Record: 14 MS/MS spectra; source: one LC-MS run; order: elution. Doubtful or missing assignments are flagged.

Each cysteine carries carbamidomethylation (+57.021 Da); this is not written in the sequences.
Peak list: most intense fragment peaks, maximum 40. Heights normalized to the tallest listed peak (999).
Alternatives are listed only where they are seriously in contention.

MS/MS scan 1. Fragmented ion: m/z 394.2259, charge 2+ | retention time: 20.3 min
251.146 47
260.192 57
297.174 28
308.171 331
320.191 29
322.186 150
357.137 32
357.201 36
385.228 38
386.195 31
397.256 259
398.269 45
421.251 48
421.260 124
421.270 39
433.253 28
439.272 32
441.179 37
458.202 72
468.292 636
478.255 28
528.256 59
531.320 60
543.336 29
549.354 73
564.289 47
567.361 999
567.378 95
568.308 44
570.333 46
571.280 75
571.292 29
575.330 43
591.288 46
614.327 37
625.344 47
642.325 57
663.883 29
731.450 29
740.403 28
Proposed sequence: GYVAHLK (near certain)
Peak annotations:
397.256	y3
468.292	y4
567.361	y5
528.256	b5
357.201	y6-NH3++
308.171	internal VAH
322.186	internal AHL

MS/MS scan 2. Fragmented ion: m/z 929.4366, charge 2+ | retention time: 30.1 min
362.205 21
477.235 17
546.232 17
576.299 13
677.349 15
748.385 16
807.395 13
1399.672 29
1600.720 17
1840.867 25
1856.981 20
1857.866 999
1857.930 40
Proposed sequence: GGMNVSSFSKDATVDSQK (very likely)
Peak annotations:
362.205	y3
477.235	y4
576.299	y5
677.349	y6
748.385	y7
1399.672	y13
546.232	b6
1857.866	precursor

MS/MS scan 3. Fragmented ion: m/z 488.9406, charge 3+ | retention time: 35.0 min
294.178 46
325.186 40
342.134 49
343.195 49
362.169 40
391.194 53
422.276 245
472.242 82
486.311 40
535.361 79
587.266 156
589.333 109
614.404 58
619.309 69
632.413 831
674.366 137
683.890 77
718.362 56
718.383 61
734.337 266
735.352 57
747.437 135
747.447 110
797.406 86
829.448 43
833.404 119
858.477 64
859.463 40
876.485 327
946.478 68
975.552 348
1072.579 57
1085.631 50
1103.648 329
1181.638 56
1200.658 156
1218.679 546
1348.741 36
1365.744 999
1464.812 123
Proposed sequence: VFDKVEDPIKFK (near certain)
Peak annotations:
294.178	y2
422.276	y3
535.361	y4
632.413	y5
747.437	y6
876.485	y7
975.552	y8
1103.648	y9
1218.679	y10
1365.744	y11
362.169	b3
589.333	b5
718.383	b6
833.404	b7
858.477	y7-H2O
859.463	y7-NH3
1085.631	y9-H2O
1200.658	y10-H2O
674.366	y11-H2O++
1464.812	precursor
343.195	internal DKV
472.242	internal DKVE
486.311	internal PIKF

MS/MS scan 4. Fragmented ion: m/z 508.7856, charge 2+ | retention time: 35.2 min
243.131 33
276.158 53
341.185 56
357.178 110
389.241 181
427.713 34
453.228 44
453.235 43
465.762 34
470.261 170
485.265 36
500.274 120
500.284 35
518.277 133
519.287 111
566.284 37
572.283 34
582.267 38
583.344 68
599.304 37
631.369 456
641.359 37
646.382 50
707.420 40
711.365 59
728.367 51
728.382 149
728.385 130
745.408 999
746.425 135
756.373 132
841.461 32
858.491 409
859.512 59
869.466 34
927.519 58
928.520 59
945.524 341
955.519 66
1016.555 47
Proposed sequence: ASLNLELEK (near certain)
Peak annotations:
276.158	y2
389.241	y3
518.277	y4
631.369	y5
745.408	y6
858.491	y7
945.524	y8
728.382	y6-NH3
841.461	y7-NH3
927.519	y8-H2O
500.274	precursor-NH3++
1016.555	precursor
243.131	internal LE
357.178	internal NLE
470.261	internal LNLE
928.520	y8-H2O isotope

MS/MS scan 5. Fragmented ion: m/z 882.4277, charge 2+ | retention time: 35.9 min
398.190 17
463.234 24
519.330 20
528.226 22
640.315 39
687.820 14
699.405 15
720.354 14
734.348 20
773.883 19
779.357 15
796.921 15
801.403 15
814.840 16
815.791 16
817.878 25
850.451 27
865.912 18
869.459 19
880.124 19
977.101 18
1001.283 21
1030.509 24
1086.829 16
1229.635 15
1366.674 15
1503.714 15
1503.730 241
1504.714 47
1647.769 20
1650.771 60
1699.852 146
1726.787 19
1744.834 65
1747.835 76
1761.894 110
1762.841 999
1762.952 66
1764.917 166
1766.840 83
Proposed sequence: LM(+15.99)HEINYIMDNNIK (very likely)
Peak annotations:
734.348	y6
1366.674	y11
1503.730	y12
1650.771	y13
398.190	b3
640.315	b5
1030.509	b8
463.234	b4-CH4SO

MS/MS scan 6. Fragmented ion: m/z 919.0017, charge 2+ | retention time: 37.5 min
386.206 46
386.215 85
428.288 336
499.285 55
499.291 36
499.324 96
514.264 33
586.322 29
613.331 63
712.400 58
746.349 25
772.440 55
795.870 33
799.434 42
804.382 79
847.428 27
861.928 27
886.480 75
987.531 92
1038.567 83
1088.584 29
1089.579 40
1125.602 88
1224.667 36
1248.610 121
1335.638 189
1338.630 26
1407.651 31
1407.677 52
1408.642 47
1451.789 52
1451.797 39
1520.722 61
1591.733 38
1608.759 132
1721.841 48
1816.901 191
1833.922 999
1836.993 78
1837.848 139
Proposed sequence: GSQLGAVVSPQSQVIPNR (very likely)
Peak annotations:
386.215	y3
1038.567	y9
1125.602	y10
1224.667	y11
1451.797	y14
386.206	b4
514.264	b6
613.331	b7
712.400	b8
799.434	b9
1451.789	b15
1836.993	precursor
Further peaks fit a co-eluting peptide: ILSNASCTTNCLAPLAK (2+), giving y4 428.288, b5 499.291, y5 499.324, b6 586.322, b7 746.349, y7 772.440, y8 886.480, y9 987.531, y10 1088.584, y11 1248.610, y12 1335.638, y14 1520.722

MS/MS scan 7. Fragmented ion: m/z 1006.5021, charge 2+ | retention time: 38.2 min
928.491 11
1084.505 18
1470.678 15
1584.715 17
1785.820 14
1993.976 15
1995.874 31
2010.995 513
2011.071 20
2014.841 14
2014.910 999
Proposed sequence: LISEDKEIPFYGDGTTAR (toss-up)
Peak annotations:
1084.505	y10
1785.820	y16
928.491	b8

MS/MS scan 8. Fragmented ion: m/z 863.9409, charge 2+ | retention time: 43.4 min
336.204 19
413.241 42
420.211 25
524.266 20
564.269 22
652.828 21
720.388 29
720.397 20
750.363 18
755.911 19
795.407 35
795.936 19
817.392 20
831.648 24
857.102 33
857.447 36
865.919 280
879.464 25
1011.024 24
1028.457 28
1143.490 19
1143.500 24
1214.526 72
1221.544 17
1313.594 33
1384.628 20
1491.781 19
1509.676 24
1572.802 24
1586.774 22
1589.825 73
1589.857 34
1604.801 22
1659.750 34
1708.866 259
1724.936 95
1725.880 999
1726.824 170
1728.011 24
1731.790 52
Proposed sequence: HPLTDNGLAQFIADSK (very likely)
Peak annotations:
420.211	y4
879.464	y8
1589.825	y15
795.407	y15++
564.269	b5
524.266	b10++
1572.802	y15-NH3
Further peaks fit a co-eluting peptide: VVHDNFGIVEGLM(+15.99)TTVHATTATQK (3+), giving b3 336.204, y7 720.388, y8 857.447, y15 1604.801

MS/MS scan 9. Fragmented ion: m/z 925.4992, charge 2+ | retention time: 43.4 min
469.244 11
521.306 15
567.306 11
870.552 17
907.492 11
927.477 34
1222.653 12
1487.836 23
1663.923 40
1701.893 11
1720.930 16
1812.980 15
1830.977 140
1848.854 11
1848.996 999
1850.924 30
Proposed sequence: EGPGKVTNSFAQIGIGFK (toss-up)
Peak annotations:
521.306	y5
1663.923	y16
1720.930	y17
469.244	b5

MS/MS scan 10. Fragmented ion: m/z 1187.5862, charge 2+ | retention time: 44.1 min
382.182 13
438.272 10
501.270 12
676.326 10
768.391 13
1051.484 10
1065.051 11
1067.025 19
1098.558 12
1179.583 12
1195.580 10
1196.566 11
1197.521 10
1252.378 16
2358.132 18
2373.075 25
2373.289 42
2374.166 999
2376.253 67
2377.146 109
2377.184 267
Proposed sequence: MIHFFYENLPQSVNTDYKK (toss-up)
Peak annotations:
438.272	y3
768.391	y6
1179.583	y10
676.326	b5
1195.580	b9
2374.166	precursor

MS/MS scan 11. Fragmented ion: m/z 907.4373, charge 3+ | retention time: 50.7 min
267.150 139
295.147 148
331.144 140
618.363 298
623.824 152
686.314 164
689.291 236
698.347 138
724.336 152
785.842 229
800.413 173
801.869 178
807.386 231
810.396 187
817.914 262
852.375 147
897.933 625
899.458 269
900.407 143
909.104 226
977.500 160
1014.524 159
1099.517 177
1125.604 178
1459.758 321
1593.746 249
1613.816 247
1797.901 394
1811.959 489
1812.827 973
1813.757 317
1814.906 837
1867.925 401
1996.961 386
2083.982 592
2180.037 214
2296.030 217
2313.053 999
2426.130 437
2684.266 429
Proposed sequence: FFIDNSEAYSSGIWQAHYTTINR (very likely)
Peak annotations:
1459.758	y12
1867.925	y16
1996.961	y17
2083.982	y18
1099.517	y19++
2313.053	y20
2426.130	y21
295.147	b2
724.336	b6
2180.037	y19-H2O
2296.030	y20-NH3
267.150	a2

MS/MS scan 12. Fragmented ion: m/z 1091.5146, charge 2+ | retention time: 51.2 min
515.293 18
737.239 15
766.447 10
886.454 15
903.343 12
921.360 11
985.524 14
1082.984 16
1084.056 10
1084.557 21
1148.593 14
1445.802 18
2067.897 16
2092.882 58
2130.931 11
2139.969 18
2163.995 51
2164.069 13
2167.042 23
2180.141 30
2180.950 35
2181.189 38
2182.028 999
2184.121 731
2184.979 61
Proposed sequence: NNDDYDAILYVANWPDKR (very likely)
Peak annotations:
515.293	y4
886.454	y7
985.524	y8
1148.593	y9
1445.802	y12
737.239	b6
921.360	b8
903.343	b8-H2O
2182.028	precursor

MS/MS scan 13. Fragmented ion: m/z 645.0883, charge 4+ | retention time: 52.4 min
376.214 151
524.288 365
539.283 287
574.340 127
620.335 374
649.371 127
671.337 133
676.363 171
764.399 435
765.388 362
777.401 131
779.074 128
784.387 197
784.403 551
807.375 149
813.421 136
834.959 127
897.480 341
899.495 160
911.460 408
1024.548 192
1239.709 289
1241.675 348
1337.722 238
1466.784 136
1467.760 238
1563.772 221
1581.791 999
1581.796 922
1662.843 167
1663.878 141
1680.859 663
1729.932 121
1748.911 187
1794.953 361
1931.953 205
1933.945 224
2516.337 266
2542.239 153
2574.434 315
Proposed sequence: KFTFPYLVDEGQKIFPQYGATK (near certain)
Peak annotations:
376.214	y4
539.283	y5
764.399	y7
911.460	y8
1024.548	y9
1337.722	y12
1466.784	y13
1581.791	y14
1680.859	y15
524.288	b4
784.403	b6
897.480	b7
777.401	b13++
1563.772	y14-H2O
1662.843	y15-H2O

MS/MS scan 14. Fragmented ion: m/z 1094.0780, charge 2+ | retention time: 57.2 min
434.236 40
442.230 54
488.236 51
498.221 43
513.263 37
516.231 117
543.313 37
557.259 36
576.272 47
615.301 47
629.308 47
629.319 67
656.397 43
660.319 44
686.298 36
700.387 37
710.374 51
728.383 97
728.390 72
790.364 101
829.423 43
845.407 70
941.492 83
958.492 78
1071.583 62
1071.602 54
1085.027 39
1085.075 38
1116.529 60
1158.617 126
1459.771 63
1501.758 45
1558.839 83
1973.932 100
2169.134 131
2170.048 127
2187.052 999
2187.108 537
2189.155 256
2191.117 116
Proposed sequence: AESDIIVTSSNAETIIDALPK (very likely)
Peak annotations:
543.313	y5
656.397	y6
1459.771	y14
1558.839	y15
516.231	b5
629.319	b6
728.383	b7
829.423	b8
498.221	b5-H2O
710.374	b7-H2O
488.236	a5
700.387	a7
1085.075	precursor-H2O++

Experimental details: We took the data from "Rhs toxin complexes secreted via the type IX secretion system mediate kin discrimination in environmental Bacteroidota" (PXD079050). Source organism: Chryseobacterium nematophagum. The sample: material: culture supernatant (secreted proteins); time: overnight culture; extract: TCA precipitation. Peptides were produced with trypsin as the protease. Spectra from timsTOF HT.